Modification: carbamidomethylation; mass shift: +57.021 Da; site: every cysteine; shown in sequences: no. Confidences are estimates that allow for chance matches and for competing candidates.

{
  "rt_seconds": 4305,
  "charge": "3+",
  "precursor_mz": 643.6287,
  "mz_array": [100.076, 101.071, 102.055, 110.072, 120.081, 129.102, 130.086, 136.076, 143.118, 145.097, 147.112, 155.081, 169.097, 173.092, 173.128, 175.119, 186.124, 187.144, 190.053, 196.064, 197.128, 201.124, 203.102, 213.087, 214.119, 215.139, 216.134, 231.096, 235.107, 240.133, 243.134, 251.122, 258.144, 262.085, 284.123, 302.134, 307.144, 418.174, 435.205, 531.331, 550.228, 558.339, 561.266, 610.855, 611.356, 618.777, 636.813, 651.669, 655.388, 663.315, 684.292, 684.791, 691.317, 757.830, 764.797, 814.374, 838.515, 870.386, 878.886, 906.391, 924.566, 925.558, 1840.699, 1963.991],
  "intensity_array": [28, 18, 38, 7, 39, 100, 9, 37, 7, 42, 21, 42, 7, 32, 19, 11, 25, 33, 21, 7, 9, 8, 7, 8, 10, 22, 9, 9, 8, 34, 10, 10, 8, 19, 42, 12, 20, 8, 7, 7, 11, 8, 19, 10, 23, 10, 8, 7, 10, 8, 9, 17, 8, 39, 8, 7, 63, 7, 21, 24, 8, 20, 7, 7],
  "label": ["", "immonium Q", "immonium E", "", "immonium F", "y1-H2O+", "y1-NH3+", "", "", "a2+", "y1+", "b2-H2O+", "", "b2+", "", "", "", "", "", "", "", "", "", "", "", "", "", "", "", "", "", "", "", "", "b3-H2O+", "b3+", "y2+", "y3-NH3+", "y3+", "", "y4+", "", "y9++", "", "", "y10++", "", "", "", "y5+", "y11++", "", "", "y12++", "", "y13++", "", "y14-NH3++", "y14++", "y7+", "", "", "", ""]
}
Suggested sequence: ATELFMDSKNELDQCK
Assignment confidence: 99%
Formula: C80H129N21O30S2; Calculated monoisotopic mass: 1927.8656 Da; Precursor mass error: -0.7 ppm; Matched intensity: 50%; Source protein: Kinesin-like protein KIF11 (Kif11, Q6P9P6); Organism: Mus musculus

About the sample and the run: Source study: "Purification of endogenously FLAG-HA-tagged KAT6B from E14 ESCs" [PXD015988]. Biological source: Mus musculus. Experimental condition: strain: E14 embryonic stem cells; material: nuclear extract; genotype: endogenous N-terminal FLAG-HA-tagged Kat6b; treatment: FLAG affinity purification, bait KAT6B; extract: anti-FLAG pull-down eluate, in-gel trypsin digest. Cleavage enzyme: trypsin. MS instrument: Orbitrap Fusion Lumos | fragmentation: HCD.